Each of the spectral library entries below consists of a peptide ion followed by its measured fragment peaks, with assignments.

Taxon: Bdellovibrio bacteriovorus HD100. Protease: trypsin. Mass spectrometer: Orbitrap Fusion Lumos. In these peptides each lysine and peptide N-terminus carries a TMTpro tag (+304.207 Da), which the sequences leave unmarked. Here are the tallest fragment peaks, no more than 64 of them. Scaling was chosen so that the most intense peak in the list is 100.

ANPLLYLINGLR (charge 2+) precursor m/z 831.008
<peaks>
226.82 = 100
243.43 = 5
259.40 = 5
274.30 = 5
314.38 = 5
339.29 = 5
348.25 = 8 a1
376.25 = 16 b1
407.26 = 12
441.15 = 6
444.19 = 5
444.23 = 6
477.09 = 5
490.29 = 27 b2
587.35 = 7 b3
700.43 = 8 b4
813.51 = 11 b5
822.49 = 8 precursor-17^2
848.49 = 8 y7
961.58 = 10 y8
976.57 = 8 b6
1171.71 = 28 y10
1273.24 = 5
1285.76 = 15 y11
1428.83 = 8
1431.84 = 5
1499.86 = 34
1501.87 = 26
1502.87 = 31
1504.88 = 35
1505.88 = 44
</peaks>
Reliability: 0.99